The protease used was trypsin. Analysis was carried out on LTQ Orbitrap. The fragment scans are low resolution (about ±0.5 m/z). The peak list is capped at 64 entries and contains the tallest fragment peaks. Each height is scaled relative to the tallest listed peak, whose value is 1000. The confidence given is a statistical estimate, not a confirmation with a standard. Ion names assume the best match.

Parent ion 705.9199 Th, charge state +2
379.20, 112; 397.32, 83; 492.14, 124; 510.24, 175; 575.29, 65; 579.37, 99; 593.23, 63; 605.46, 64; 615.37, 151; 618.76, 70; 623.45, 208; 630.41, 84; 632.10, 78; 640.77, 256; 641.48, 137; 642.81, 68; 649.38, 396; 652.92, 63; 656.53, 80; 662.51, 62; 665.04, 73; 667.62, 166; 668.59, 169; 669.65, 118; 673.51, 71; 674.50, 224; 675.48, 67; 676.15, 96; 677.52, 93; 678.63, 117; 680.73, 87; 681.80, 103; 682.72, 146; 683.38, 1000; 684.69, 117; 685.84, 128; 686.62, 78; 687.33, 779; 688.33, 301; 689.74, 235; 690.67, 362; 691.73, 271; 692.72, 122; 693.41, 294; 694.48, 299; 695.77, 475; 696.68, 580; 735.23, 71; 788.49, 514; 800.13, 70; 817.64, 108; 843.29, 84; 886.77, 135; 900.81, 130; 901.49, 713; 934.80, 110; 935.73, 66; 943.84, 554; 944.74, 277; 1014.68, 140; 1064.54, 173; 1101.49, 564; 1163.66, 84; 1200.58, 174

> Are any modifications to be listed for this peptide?
Yes. Mods: a heavy SILAC label on K14.

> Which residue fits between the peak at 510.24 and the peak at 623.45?
Observed 113.21, residue mass 113.08, matched to leucine or isoleucine (L/I).

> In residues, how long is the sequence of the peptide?
It has 14 residues.

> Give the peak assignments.
630.41 y6; 687.33 y7 +G; 788.49 y8 +T; 901.49 y9 +I; 1014.68 y10 +I; 1101.49 y11 +S; 1200.58 y12 +V; 649.38 y13^2+ +P; 397.32 b4; 510.24 b5 +I; 623.45 b6 +I; 379.20 b4-H2O; 492.14 b5-H2O; 605.46 b6-H2O; 696.68 prec-H2O^2+; 688.33 y7 13C

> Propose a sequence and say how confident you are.
1) IPVSIITGYLGSGK[Label:13C(6)] | 99%

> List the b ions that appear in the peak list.
b4, b5 and b6.

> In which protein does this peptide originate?
Zinc-regulated GTPase metalloprotein activator 1 (ZNG1, P53729), residues 71 to 84.

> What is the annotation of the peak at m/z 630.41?
Peak m/z 630.41 -> y6: the last 6 residues (YLGSGK), charge 1+.